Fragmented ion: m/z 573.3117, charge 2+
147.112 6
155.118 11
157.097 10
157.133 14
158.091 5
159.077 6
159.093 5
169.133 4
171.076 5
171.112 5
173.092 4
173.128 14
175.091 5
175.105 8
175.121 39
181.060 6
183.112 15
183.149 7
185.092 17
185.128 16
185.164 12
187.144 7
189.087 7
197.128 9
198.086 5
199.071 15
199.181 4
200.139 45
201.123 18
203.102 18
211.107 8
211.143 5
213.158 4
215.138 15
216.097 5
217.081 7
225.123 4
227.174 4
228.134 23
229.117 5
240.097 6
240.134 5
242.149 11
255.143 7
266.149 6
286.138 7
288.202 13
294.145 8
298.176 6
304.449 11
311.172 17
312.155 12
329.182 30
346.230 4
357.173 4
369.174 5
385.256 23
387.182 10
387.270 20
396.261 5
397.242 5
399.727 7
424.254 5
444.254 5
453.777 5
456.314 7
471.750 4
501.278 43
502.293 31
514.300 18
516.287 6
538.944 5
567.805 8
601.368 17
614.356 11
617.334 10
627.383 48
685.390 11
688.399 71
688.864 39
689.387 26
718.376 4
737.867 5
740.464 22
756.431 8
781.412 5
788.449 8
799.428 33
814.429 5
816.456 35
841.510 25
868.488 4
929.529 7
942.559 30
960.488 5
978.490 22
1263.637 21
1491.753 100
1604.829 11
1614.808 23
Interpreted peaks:
175.121  y1 +R
288.202  y2 +L
387.270  y3 +V
502.293  y4 +D
601.368  y5 +V
688.399  y6 +S
816.456  y7 +Q
929.529  y8 +L
217.081  b2 +ES
158.091  y1-17
799.428  y7-17
399.727  y7-18^2
199.071  b2-18
312.155  b3-18
189.087  a2
311.172  int. SLQ-18
329.182  int. SLQ
Plausible peptides:
1. ESLQSVDVLR (0.99)
Molecular formula: C48H84N14O18; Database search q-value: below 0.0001; Order taken from the database: E1-S2

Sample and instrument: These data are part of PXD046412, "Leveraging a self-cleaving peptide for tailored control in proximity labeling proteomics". The sample under study is from Homo sapiens. Sample details: material: cells; extract: streptavidin pull-down of biotinylated proteins. The protein sample was treated with trypsin for digestion. Measured on Q Exactive HF. Where isotope peaks gave a fragment's charge, it was converted to its singly charged m/z.